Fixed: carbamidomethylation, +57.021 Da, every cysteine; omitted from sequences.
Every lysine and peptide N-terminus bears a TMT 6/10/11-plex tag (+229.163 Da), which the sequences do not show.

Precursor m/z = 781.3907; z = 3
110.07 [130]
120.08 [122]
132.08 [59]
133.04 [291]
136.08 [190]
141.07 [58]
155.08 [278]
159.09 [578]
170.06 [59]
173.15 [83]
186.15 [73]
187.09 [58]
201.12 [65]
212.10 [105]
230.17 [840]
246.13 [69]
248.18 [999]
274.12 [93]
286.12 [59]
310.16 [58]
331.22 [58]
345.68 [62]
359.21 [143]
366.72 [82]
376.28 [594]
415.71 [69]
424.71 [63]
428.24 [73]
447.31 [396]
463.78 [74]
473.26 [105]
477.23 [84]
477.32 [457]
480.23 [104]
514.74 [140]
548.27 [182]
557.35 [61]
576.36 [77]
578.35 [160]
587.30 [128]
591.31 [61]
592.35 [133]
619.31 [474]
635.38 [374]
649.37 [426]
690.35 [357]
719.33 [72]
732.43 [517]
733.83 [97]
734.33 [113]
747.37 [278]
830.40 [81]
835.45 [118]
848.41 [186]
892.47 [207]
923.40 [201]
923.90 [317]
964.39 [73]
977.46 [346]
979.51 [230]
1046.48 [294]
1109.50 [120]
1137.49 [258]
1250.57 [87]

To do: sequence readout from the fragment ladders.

The precursor sits at m/z 781.3907 with charge 3+, so the neutral mass is 2341.150 Da.

The y-ion series, read from the C-terminus, with a start of 19.018 (water plus a proton):
y1 376.28: +357.26 = K(+229.16)
y2 477.32: +101.04 = T
y3 592.35: +115.03 = perhaps D
y4 649.37: +57.02 = G
y5 835.45: +186.08 = W
y6 892.47: +57.02 = G
y7 979.51: +87.04 = S
The last y ion falls 1362.65 short of MH+, which corresponds to a gap, left open

b series, N-terminal residue first, counted from a proton (1.007):
b2 477.23: +476.22 = a gap (could be C(+57.02) + S, after taking off the terminal +229.16, in either order)
b3 548.27: +71.04 = A
b4 619.31: +71.04 = A
b5 690.35: +71.04 = A
b6 747.37: +57.02 = G
b7 848.41: +101.04 = T
b8 977.46: +129.05 = E
b9 1137.49: +160.03 = C(+57.02)
b10 1250.57: +113.08 = L/I

Given the precursor mass, the b ion at 1250.57 and the y ion at 979.51 break bonds that are 113.08 apart: L/I

Together the steps give [476.22]AAAGTECLLSGWG[115.03]TK, with each open stretch written as its mass. Mass does not tell L from I, so L stands for either.

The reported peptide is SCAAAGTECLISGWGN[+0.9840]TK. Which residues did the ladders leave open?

476.22: [+229.1629]-SC[+57.0215], 476.226 by calculation
115.03: N[+0.9840], 115.027 by calculation
Total: 2341.145 Da calculated, 2341.150 Da from the precursor.

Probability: 99%
Explained peaks:
376.28	y1
477.32	y2
592.35	y3
649.37	y4
835.45	y5
892.47	y6
979.51	y7
477.23	b2
548.27	b3
619.31	b4
690.35	b5
747.37	b6
848.41	b7
977.46	b8
1137.49	b9
1250.57	b10
830.40	b7-H2O
591.31	a4
1109.50	a9
133.04	immonium C(cam)
159.09	immonium W
230.17	tag ion